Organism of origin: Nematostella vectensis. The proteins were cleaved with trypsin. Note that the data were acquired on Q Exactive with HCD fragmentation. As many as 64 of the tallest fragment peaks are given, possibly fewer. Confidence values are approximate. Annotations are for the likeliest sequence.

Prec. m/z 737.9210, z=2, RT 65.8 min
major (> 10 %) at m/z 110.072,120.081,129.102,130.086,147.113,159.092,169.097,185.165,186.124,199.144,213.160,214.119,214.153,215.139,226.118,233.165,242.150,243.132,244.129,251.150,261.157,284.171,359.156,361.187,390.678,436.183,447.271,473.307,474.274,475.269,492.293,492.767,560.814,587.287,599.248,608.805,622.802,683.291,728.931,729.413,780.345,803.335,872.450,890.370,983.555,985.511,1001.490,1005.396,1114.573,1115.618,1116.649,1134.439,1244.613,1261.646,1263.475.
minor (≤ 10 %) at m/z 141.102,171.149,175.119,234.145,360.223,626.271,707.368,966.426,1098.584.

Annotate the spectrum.
m/z 147.11: y1
m/z 261.16: y2
m/z 360.22: y3
m/z 473.31: y4
m/z 983.56: y9
m/z 560.81: y10^2+
m/z 242.15: b2
m/z 492.29: b4
m/z 1115.62: b10
m/z 129.10: y1-H2O
m/z 130.09: y1-NH3
m/z 244.13: y2-NH3
m/z 475.27: b4-NH3
m/z 985.51: b9-NH3
m/z 492.77: b9-H2O^2+
m/z 1098.58: b10-NH3
m/z 214.15: a2
m/z 729.41: precursor-NH3^2+
m/z 110.07: H immonium

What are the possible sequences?
QIIHPGQIDIVNK
Confidence in the match: firm, 99%